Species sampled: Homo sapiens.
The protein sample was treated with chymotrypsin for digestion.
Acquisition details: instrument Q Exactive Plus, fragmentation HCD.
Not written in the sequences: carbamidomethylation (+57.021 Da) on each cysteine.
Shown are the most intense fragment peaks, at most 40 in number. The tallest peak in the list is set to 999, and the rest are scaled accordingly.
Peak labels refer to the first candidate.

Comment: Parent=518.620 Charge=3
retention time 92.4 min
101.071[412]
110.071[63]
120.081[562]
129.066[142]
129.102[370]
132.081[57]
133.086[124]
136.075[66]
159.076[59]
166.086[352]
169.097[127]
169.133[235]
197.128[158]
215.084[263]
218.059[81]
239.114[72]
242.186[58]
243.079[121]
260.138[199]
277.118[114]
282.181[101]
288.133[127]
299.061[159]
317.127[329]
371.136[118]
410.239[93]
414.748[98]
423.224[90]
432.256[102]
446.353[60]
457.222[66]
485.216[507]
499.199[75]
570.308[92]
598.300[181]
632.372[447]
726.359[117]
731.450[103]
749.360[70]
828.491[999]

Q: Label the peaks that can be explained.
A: 432.256 y4+, 632.372 y6+ +LS, 828.491 y8+ +PV, 414.748 y8++, 218.059 b2+ +CG, 317.127 b3+ +V, 485.216 b5+ +PA, 598.300 b6+ +I, 726.359 b7+ +Q, 457.222 a5+, 570.308 a6+, 282.181 internal PAI, 410.239 internal PAIQ, 101.071 immonium Q

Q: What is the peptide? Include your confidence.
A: CGVPAIQPVLSGLSR
Assignment confidence: almost certain, 99%

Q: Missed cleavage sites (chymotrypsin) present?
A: 2: after L10 and L13.

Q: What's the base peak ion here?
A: The ion y8+ gives the peak at m/z 828.491; it corresponds to the last 8 residues (PVLSGLSR), charge 1+.